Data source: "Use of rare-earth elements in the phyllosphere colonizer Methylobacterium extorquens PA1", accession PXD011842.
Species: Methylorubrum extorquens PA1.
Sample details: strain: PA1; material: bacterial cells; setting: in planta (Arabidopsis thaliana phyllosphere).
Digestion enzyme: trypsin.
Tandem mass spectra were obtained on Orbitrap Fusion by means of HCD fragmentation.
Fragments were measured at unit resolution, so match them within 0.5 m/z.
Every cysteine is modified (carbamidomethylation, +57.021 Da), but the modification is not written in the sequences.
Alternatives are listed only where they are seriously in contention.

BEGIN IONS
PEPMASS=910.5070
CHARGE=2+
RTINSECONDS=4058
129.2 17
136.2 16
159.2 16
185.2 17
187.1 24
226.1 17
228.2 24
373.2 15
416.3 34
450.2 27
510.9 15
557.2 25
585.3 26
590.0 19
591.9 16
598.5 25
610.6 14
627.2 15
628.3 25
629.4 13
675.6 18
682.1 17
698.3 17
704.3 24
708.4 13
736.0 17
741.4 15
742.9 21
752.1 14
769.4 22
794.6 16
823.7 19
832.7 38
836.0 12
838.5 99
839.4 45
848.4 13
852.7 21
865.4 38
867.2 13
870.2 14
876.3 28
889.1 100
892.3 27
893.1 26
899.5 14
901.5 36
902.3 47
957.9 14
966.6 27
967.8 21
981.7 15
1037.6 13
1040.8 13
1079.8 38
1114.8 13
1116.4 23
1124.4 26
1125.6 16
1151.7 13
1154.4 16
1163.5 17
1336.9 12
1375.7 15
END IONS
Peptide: [Carbamyl]-LAANEQALKPLPDAVAR
Match probability: 60%
Alternatives: -
Neutral mass: 1818.999 Da
Fragment matches: y4 at 416.3, y6 at 628.3, y8 at 838.5, y9 at 966.6, y10 at 1079.8, y16++ at 832.7, b2 at 228.2, a1 at 129.2, b7 or y7 at 741.4, b16++ or y16-H2O++ at 823.7, prec-H2O++ at 901.5, y6 isotope at 629.4, y8 isotope at 839.4, y9 isotope at 967.8